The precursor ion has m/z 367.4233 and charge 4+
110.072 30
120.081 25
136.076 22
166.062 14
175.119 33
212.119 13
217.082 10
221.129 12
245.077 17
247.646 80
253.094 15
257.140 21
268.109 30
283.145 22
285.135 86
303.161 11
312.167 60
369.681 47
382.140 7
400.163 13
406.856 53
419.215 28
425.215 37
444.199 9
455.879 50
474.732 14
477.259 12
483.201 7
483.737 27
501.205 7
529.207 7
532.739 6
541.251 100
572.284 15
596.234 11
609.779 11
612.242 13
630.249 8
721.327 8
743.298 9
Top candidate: TFHDEVDEYRR
Confidence in the match: 0.99
PTMs: none | Molecular formula: C63H91N19O22 | Theoretical neutral mass: 1465.6586 Da | Share of listed intensity explained: 83% | Bond coverage: 9 of 10 | Species: Homo sapiens | Neutral mass: 1465.664 Da
Assigned peaks: {"y1+": 175.119, "y3++": 247.646, "y4++": 312.167, "y5++": 369.681, "y6++": 419.215, "y7++": 483.737, "y8++": 541.251, "y9++": 609.779, "y9+++": 406.856, "y10+++": 455.879, "b5+": 630.249, "y3-NH3+": 477.259, "y4-H2O++": 303.161, "y5-NH3+": 721.327, "y7-H2O++": 474.732, "y8-NH3++": 532.739, "b4-H2O+": 483.201, "b5-H2O+": 612.242, "a2+": 221.129, "internal-DE-CO": 217.082, "internal-DE": 245.077, "internal-HD": 253.094, "internal-FH-CO": 257.140, "internal-FH": 285.135, "internal-HDE": 382.140, "internal-FHD": 400.163, "internal-FHDE": 529.207, "immonium H": 110.072, "immonium F": 120.081, "immonium Y": 136.076}

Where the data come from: The biological material was derived from Homo sapiens. Fragmentation = HCD.